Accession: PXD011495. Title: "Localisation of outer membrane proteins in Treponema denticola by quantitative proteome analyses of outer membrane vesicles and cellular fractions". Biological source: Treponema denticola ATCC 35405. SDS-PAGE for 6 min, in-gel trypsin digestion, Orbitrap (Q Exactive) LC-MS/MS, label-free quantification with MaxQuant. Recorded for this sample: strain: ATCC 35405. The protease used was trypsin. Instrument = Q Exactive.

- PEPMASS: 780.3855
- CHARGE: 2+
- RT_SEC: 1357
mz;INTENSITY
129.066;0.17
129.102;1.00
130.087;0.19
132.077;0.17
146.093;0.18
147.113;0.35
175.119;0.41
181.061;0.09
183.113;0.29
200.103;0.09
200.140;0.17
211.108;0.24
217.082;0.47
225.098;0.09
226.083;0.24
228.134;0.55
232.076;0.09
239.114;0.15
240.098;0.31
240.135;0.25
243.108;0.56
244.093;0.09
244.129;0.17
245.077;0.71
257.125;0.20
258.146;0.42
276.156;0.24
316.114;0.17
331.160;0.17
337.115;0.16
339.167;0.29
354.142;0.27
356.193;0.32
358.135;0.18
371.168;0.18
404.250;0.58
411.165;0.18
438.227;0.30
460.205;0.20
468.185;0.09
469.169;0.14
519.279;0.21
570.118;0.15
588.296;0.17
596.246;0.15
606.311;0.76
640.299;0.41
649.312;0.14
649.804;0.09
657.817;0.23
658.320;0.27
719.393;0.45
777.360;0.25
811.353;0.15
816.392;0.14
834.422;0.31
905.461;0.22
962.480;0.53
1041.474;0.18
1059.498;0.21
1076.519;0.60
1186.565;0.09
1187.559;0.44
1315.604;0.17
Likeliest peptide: LNQQNGADISDKEK
Chance of being right: 99%
Mods: none
Elemental formula: C63H106N20O26
Intensity explained: 63%
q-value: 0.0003
Protein match: Leucine Rich Repeat domain protein (TDE_1660, Q73M50)
Protein positions: 94-107
Species: Treponema denticola
Residues the ladder does not order: L1-N2
Assignments:
m/z 147.113: y1
m/z 276.156: y2
m/z 404.250: y3
m/z 519.279: y4
m/z 606.311: y5
m/z 719.393: y6
m/z 834.422: y7
m/z 905.461: y8
m/z 962.480: y9
m/z 1076.519: y10
m/z 228.134: b2
m/z 356.193: b3
m/z 129.102: y1-H2O
m/z 130.087: y1-NH3
m/z 258.146: y2-H2O
m/z 588.296: y5-H2O
m/z 1059.498: y10-NH3
m/z 1186.565: y11-H2O
m/z 1187.559: y11-NH3
m/z 1315.604: y12-NH3
m/z 657.817: y12-H2O 2+
m/z 211.108: b2-NH3
m/z 339.167: b3-NH3
m/z 200.140: a2
m/z 129.066: int. GA
m/z 243.108: int. NQ
m/z 244.093: int. GAD
m/z 244.129: int. DK
m/z 257.125: int. QQ
m/z 331.160: int. SDK
m/z 358.135: int. NGAD
m/z 371.168: int. NQQ
m/z 460.205: int. SDKE
m/z 658.320: y12-H2O 2+ 13C